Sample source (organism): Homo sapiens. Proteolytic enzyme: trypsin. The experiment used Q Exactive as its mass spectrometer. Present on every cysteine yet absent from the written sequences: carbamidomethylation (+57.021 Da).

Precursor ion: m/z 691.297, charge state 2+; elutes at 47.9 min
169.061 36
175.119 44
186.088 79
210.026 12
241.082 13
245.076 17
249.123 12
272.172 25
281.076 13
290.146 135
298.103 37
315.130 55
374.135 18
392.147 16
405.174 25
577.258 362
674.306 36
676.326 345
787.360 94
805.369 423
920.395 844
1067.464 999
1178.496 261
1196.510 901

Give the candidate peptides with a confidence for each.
{"GQEFDEVTADDR": "99%"}

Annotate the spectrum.
b2-NH3 169.061, y1 175.119, b2 186.088, internal DE 245.076, y2 290.146, b3-NH3 298.103, b3 315.130, internal EFD-H2O 374.135, internal EFD 392.147, y3 405.174, y5 577.258, y6 676.326, y7-H2O 787.360, y7 805.369, y8 920.395, y9 1067.464, y10-H2O 1178.496, y10 1196.510

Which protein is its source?
Fatty acid-binding protein, adipocyte (FABP4, P15090), residues 68 to 79.